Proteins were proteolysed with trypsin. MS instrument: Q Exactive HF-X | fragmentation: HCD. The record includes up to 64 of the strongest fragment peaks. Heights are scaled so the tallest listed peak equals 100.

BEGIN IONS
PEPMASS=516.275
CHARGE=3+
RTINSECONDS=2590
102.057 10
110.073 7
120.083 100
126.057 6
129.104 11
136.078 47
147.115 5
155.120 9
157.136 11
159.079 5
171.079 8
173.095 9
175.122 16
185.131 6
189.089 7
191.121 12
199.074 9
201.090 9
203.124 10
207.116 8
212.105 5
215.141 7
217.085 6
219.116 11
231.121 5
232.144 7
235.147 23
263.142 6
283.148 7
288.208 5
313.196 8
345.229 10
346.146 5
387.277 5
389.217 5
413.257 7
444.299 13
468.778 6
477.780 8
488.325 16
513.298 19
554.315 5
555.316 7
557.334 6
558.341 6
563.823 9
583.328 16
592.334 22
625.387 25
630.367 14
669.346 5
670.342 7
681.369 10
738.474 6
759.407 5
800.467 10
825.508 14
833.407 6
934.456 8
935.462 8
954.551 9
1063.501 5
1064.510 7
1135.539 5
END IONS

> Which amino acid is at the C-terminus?
Arginine (R)

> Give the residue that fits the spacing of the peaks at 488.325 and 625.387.
That is a gap of 137.062, so it matches histidine (H) (residue mass 137.059).

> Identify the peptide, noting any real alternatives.
ESFGTAESIHTIVR (99%)

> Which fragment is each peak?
{"102.057": "a1", "110.073": "Imm-H", "120.083": "Imm-F", "159.079": "int GT", "173.095": "int TA", "175.122": "y1", "189.089": "a2", "199.074": "b2-H2O", "201.090": "int AE", "215.141": "int TI", "217.085": "b2", "313.196": "y5 2+", "346.146": "b3-H2O", "387.277": "y3", "413.257": "y7 2+", "468.778": "y8-H2O 2+", "477.780": "y8 2+", "488.325": "y4", "513.298": "y9 2+", "563.823": "y10 2+", "583.328": "y11-H2O 2+", "592.334": "y11 2+", "625.387": "y5", "738.474": "y6", "825.508": "y7", "954.551": "y8"}
Probably mixed in: KLGFVGGQEGEVIGR, 3+, precursor 515.96. Ions: y2 232.144, y3 345.229, y4 444.299, y6 630.367, y7 759.407